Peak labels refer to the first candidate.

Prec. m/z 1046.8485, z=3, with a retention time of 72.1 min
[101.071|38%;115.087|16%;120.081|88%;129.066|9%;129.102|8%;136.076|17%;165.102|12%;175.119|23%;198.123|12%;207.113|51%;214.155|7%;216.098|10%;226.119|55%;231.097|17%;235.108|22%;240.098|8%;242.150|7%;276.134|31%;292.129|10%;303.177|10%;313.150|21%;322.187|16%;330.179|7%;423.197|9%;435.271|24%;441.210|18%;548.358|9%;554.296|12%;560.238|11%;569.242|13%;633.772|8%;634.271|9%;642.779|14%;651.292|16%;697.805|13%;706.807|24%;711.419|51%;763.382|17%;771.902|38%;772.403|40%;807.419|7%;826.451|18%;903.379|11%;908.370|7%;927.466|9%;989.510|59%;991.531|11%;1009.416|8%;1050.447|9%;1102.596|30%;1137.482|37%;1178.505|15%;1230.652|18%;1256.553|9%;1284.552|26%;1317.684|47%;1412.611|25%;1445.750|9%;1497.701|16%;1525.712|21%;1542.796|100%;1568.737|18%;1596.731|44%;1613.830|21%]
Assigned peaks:
  175.119 y1
  322.187 y2
  435.271 y3
  548.358 y4
  711.419 y5
  826.451 y6
  989.510 y7
  1102.596 y8
  1230.652 y9
  1317.684 y10
  1445.750 y11
  1542.796 y12
  771.902 y12²⁺
  1613.830 y13
  807.419 y13²⁺
  235.108 b2
  292.129 b3
  908.370 b8
  1009.416 b9
  1137.482 b10
  569.242 b10²⁺
  1284.552 b11
  642.779 b11²⁺
  1412.611 b12
  706.807 b12²⁺
  1596.731 b14
  763.382 y12-NH3²⁺
  560.238 b10-H2O²⁺
  633.772 b11-H2O²⁺
  634.271 b11-NH3²⁺
  697.805 b12-H2O²⁺
  207.113 a2
  1256.553 a11
  1568.737 a14
  198.123 internal PQ-CO
  214.155 internal QI-CO
  216.098 internal QS
  226.119 internal PQ
  231.097 internal TE
  242.150 internal QI
  276.134 internal QF
  313.150 internal PQS
  441.210 internal PQSQ
  554.296 internal PQSQI
  101.071 immonium Q
  120.081 immonium F
  136.076 immonium Y
  772.403 y12²⁺ isotope
Best hit: SFGTEDRDTQFQIAPQSQIYDYILFR
Match confidence: very strong, 99%
Mods: none
Theoretical neutral mass: 3137.5094 Da
Precursor mass error: +4.5 ppm
Matched intensity: 87%
Protein match: Trailer hitch, isoform H (tral, M9PF20)
Location: 43-68
Order not shown by the fragments: S1-F2, T4-D8

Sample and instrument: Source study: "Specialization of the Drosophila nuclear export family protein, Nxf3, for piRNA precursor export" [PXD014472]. The sample analysed here came from Drosophila melanogaster. Ovaries from about 100 w1118 flies lysed in RIPA buffer, Nxf3 immunoprecipitated with an antibody on protein A/G magnetic beads, trypsin-digested on beads, analysed on a Q Exactive HF and searched with SequestHT in Proteome Discoverer 2.2. The sample: strain: w1118; material: ovary; genotype: wild type (control); time: 3-5 days old; treatment: Nxf3 immunoprecipitation; extract: anti-Nxf3 immunoprecipitate, on-bead trypsin digest. Proteolytic enzyme: trypsin. Run on Q Exactive HF, fragmented with HCD.